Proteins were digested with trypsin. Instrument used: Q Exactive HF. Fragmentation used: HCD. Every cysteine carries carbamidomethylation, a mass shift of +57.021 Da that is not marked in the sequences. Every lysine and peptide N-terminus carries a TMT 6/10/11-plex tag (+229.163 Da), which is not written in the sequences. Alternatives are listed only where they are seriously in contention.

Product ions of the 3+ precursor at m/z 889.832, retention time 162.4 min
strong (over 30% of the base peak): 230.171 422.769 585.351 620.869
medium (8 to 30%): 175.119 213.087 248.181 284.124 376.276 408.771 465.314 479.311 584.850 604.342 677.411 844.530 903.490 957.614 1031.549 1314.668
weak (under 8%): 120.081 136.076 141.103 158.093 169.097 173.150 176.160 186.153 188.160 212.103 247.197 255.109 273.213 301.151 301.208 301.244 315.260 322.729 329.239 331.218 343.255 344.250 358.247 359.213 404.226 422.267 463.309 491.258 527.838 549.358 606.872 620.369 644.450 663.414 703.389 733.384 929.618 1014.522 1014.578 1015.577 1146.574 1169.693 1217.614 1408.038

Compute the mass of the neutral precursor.
Using (m/z − 1.00728) × 3, the mass is 2666.474 Da.

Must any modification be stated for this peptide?
No.

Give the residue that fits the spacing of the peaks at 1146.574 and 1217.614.
The two peaks differ by 71.040; this matches alanine (A), residue mass 71.037.

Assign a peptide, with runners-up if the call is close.
GKAELPDALPADQGLELSSAAR
P(correct): 99%

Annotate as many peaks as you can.
141.103 is PA-CO internal; 158.093 is y_1-NH3; 169.097 is PA internal; 175.119 is y_1; 213.087 is PD internal; 230.171 is whole tag; 284.124 is PDA internal; 322.729 is b_2++; 358.247 is b_3++; 404.226 is y_4; 422.769 is b_4++; 479.311 is b_5++; 491.258 is y_5; 527.838 is b_6++; 585.351 is b_7++; 604.342 is y_6; 620.869 is b_8++; 644.450 is b_2; 677.411 is b_9++; 733.384 is y_7; 844.530 is b_4; 903.490 is y_9; 929.618 is a_5; 957.614 is b_5; 1014.522 is y_10-NH3; 1031.549 is y_10; 1146.574 is y_11; 1169.693 is b_7; 1217.614 is y_12; 1314.668 is y_13

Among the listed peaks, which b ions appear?
b2, b3, b4, b5, b6, b7, b8 and b9.

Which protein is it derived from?
Calnexin (EMIHUDRAFT_435301, R1CQD6), residues 66 to 87; the same sequence is also encoded elsewhere (other genes: 2).

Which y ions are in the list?
y1, y4, y5, y6, y7, y9, y10, y11, y12 and y13.

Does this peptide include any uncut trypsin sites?
1, C-terminal to K2.